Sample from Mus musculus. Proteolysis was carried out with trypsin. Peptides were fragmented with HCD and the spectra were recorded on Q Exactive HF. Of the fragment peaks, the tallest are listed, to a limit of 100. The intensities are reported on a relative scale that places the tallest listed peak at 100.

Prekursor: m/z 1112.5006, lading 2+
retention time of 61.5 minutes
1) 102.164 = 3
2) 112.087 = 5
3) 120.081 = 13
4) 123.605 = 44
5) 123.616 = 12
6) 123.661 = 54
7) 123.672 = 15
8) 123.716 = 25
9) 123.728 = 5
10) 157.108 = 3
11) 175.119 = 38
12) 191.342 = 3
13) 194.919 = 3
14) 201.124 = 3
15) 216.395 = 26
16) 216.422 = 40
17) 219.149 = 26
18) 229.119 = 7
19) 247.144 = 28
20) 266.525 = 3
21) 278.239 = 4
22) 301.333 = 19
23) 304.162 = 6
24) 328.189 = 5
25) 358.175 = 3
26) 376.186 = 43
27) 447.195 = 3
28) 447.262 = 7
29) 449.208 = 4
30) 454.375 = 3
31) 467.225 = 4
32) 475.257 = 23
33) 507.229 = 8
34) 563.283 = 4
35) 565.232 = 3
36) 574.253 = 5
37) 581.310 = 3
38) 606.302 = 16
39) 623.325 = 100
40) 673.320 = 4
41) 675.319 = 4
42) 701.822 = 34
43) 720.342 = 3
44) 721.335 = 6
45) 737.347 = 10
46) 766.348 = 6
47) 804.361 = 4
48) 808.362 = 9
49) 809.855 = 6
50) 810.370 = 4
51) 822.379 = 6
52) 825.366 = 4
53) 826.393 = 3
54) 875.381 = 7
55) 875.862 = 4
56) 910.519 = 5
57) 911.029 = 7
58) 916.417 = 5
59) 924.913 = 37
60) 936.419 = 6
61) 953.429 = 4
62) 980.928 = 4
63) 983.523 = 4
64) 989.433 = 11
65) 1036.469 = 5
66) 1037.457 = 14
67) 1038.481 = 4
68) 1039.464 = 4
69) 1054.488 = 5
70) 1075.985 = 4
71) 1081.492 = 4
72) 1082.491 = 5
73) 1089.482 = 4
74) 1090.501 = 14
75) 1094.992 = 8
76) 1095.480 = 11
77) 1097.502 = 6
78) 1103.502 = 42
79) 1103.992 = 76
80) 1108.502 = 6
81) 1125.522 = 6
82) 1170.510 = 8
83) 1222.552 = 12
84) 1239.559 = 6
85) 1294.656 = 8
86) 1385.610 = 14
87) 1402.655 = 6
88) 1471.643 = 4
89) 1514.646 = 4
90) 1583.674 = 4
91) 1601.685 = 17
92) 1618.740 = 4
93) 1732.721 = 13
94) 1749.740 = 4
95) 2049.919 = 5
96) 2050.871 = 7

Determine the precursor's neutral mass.
2222.987 Da = 2 × (m/z − 1.00728).

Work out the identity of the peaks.
175.119 = y1 +R, 304.162 = y2 +E, 623.325 = y4 +YR, 953.429 = y7 +QSD, 1054.488 = y8 +T, 1125.522 = y9 +A, 1239.559 = y10 +N, 1402.655 = y11 +Y, 701.822 = y11^2, 766.348 = y12^2 +E, 1618.740 = y13 +S, 809.855 = y13^2, 1749.740 = y14 +M, 875.381 = y14^2, 924.913 = y15^2 +V, 989.433 = y16^2 +E, 247.144 = b2 +FV, 376.186 = b3 +E, 475.257 = b4 +V, 606.302 = b5 +M, 822.379 = b7 +SE, 1170.510 = b10 +YNA, 1601.685 = b14, 2049.919 = b17 +YRE, 157.108 = y1-H2O, 720.342 = y5-H2O, 721.335 = y5-NH3, 808.362 = y6-NH3, 936.419 = y7-NH3, 1036.469 = y8-H2O, 1037.457 = y8-NH3, 1108.502 = y9-NH3, 1222.552 = y10-NH3, 1385.610 = y11-NH3, 1514.646 = y12-NH3, 1732.721 = y14-NH3, 916.417 = y15-NH3^2, 980.928 = y16-NH3^2, 358.175 = b3-H2O, 675.319 = b6-H2O, 804.361 = b7-H2O, 1583.674 = b14-H2O, 219.149 = a2, 447.262 = a4, 1103.502 = precursor-H2O^2, 1103.992 = precursor-NH3^2, 201.124 = VE-CO internal, 229.119 = VE internal, 328.189 = VEV internal, 112.087 = imm R-NH3, 120.081 = imm F

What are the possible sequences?
FVEVMSEYNATQSDYRER
Confidence: 99%

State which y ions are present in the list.
y1, y2, y4, y7, y8, y9, y10, y11, y12, y13, y14, y15 and y16.

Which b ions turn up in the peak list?
b2, b3, b4, b5, b7, b10, b14 and b17.

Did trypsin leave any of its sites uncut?
The peptide has 1, after R16.